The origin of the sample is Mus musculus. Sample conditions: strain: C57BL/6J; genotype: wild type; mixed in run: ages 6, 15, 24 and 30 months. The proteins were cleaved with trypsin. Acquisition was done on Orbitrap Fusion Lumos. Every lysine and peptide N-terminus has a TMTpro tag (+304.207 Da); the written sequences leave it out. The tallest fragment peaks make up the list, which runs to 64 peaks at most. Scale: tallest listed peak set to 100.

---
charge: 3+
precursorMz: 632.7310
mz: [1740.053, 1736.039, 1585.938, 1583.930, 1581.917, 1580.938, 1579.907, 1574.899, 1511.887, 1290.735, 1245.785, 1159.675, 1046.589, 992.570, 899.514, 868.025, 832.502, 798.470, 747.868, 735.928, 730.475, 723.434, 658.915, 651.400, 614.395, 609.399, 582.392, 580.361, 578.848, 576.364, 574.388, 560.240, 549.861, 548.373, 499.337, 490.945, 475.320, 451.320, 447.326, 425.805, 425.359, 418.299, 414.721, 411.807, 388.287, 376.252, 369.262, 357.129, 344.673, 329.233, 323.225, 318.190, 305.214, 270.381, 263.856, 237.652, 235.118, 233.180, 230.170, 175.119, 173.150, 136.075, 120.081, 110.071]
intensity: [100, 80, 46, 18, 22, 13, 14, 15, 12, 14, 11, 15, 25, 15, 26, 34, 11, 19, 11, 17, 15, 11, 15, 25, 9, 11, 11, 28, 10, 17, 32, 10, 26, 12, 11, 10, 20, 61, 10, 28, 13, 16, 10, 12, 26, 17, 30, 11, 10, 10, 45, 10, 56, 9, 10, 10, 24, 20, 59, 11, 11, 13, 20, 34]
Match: KIFTFAEK (confidence 99%)
Monoisotopic mass: 1895.1702 Da
Precursor error: +0.5 ppm
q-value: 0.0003
Organism: Mus musculus
Order not shown by the fragments: none
Marked peaks: {"451.320": "y1", "580.361": "y2", "651.400": "y3", "798.470": "y4", "899.514": "y5", "1046.589": "y6", "1159.675": "y7", "369.262": "b1^2", "425.805": "b2^2", "499.337": "b3^2", "549.861": "b4^2", "1245.785": "b5", "658.915": "b6^2", "723.434": "b7^2", "614.395": "b5-H2O^2", "120.081": "immonium F", "305.214": "whole tag"}